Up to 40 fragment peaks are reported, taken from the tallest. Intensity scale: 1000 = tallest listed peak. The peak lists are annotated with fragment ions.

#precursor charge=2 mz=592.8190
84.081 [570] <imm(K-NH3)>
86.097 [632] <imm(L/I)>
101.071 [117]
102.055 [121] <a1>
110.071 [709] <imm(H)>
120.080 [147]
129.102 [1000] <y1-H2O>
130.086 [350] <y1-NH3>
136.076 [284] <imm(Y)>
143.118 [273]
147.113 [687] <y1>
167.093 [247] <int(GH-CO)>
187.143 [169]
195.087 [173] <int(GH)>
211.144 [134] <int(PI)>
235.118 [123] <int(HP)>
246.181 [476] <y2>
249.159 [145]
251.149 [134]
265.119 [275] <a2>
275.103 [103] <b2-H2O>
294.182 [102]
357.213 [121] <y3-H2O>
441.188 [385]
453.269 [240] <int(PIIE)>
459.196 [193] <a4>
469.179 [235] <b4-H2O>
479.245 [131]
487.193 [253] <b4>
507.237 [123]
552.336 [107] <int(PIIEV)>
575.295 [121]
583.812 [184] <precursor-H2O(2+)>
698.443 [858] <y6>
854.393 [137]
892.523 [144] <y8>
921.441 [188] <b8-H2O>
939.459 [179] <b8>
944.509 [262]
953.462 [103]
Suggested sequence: EYGHPIIEVK
Match confidence: 85%
Modified residues: none
Formula: C55H85N13O16
Error: -0.2 ppm
Share of listed intensity explained: 79%
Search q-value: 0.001
Neutral mass: 1183.623 Da

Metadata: Taxonomy: Maribacter sp. MAR_2009_72. The study asks how particle-associated Maribacter strains degrade laminarin without a canonical polysaccharide utilization locus. Maribacter sp. MAR_2009_72 was grown on limiting casamino acids alone or with added laminarin, glucose or galactose, in triplicate cultures, and whole-cell proteomes were compared. Sample conditions: strain: MAR_2009_72 (DSM 29384); material: cells; medium: HaHa_100V with 0.3 g/L casamino acids; treatment: galactose; dose: 2 g/L; time: harvest at OD600 0.25. enzyme=trypsin. Fragmentation by HCD; spectra measured on Q Exactive HF.